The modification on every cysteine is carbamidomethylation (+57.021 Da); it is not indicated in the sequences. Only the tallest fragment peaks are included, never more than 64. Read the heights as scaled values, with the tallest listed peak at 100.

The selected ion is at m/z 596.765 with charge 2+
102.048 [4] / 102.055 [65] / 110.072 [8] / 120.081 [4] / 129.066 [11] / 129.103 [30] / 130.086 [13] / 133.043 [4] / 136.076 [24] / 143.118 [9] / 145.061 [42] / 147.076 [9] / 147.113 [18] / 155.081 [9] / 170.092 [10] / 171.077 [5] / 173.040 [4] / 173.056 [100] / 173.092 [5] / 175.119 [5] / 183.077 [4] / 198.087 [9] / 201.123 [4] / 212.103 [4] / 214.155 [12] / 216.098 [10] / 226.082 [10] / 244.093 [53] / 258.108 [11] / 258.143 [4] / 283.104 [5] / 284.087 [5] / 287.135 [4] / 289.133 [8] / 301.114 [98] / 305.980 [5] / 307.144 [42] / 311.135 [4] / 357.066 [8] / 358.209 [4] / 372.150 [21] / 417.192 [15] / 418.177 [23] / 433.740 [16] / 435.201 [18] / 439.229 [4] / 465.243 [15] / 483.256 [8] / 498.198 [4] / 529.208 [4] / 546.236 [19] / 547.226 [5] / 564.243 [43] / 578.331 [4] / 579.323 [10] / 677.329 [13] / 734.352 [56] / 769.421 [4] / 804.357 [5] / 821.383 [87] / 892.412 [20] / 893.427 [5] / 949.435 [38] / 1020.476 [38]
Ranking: {"(+43.01)-EAGASGIEQCK": 0.90}
Elemental formula: C46H77N15O20S; Share of listed intensity explained: 81%; Bond coverage: 10 of 10; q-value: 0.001; Protein: Spore coat protein CotB (cotB, Q18C29); Location: 264-274; Taxon: Clostridioides difficile; Precursor neutral mass: 1191.515 Da
Annotated peaks:
102.055,imm. E
129.066,internal-AG
129.103,y1-H2O
130.086,y1-NH3
133.043,imm. C(cam)
145.061,a1
147.113,y1
173.056,b1
216.098,a2
226.082,b2-H2O
244.093,b2
258.108,internal-EQ
258.143,internal-SGI
283.104,b3-H2O
287.135,internal-AGAS
289.133,y2-H2O
301.114,b3
307.144,y2
372.150,b4
417.192,y3-H2O
418.177,y3-NH3
435.201,y3
498.198,b6-H2O
546.236,y4-H2O
547.226,y4-NH3
564.243,y4
677.329,y5
734.352,y6
804.357,y7-NH3
821.383,y7
892.412,y8
949.435,y9
1020.476,y10

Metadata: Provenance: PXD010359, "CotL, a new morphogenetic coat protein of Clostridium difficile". Species sampled: Clostridioides difficile 630. Sample conditions: strain: 630; material: spores; extract: total spore proteins, urea 8 M. The sample was digested using trypsin. MS2 spectra: HCD, acquired on Q Exactive HF.